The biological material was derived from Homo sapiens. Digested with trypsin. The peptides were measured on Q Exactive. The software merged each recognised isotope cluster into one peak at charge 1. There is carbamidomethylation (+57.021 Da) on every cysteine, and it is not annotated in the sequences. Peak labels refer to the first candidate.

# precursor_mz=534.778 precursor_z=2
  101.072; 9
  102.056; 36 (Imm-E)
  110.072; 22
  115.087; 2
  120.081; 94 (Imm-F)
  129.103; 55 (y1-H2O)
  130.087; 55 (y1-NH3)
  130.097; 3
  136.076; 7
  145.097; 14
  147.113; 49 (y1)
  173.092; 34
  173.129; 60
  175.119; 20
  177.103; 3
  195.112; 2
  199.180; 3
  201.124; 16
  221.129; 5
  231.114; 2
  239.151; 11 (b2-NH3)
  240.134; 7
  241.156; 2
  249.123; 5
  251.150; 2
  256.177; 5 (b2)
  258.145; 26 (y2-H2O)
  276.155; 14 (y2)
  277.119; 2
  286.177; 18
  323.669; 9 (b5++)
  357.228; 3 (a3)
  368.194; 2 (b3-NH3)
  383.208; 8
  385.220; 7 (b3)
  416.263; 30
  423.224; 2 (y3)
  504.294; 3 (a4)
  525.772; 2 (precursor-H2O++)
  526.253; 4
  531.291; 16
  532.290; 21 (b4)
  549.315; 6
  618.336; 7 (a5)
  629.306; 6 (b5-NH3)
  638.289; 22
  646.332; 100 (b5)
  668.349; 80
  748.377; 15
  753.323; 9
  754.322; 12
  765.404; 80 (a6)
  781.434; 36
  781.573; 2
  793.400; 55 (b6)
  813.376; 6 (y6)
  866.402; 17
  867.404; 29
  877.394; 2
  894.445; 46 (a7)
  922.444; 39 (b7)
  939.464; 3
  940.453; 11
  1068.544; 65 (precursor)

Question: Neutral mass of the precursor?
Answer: The expression (m/z − 1.00728) × 2 evaluates to 1067.541 Da.

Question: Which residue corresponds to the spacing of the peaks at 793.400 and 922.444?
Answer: Gap: 129.044 | Match: glutamate (E) | Residue mass: 129.043

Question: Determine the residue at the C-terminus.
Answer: That is lysine (K).

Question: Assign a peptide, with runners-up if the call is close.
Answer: VREFNFEK
Confidence: secure
Other contenders: n/a

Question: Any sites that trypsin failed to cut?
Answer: It contains 1, located after R2.